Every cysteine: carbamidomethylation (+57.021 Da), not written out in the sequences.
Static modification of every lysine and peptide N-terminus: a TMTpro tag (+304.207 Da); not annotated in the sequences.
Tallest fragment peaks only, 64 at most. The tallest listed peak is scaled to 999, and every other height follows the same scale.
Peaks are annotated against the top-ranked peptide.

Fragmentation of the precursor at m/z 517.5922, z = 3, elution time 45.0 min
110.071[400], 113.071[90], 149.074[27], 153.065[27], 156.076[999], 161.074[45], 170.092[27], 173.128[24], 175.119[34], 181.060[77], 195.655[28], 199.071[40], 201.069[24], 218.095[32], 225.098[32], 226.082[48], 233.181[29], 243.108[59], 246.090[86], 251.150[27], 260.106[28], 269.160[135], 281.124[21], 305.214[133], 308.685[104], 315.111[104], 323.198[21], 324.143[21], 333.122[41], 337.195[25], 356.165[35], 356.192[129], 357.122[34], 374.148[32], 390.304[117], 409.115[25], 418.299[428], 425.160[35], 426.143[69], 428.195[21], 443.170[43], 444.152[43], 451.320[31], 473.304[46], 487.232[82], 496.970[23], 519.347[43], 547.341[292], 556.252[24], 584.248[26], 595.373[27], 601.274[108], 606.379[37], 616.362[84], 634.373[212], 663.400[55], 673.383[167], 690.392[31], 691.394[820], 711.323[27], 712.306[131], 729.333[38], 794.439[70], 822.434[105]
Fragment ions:
110.07 imm H
156.08 y(1)
218.10 NM-CO internal
243.11 QN internal
246.09 NM internal
251.15 y(2)-H2O
260.11 MQ internal
269.16 y(2)
305.21 tag ion
315.11 NMS-H2O internal
333.12 NMS internal
356.17 y(6)-H2O++
356.19 y(3)
374.15 MQN internal
390.30 a(1)
418.30 b(1)
487.23 y(4)
519.35 a(2)
547.34 b(2)
584.25 y(5)-NH3
601.27 y(5)
606.38 a(3)
616.36 b(3)-H2O
634.37 b(3)
663.40 a(4)
673.38 b(4)-H2O
691.39 b(4)
711.32 y(6)-H2O
712.31 y(6)-NH3
729.33 y(6)
794.44 a(5)
822.43 b(5)
Potential peptides: {"LESGMQNMSIH": 0.99}
Molecular formula: C58[13C]7H108N16[15N]2O21S2 | Cleavages seen: 10 of 10 | Protein: Keratin, type II cytoskeletal 8 (KRT8, P05787) | Residues: 402-412 | Species: Homo sapiens | Cleavage: one end was not made by the enzyme | Order taken from the database: none

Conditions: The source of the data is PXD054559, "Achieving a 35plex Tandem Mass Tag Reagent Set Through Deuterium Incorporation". organism=Homo sapiens. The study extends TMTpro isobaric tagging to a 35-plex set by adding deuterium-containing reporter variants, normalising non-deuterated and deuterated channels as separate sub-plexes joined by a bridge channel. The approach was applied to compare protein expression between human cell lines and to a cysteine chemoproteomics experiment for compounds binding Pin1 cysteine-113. Experimental condition: material: cells. Enzymatic digestion was performed using trypsin. Fragmentation = HCD.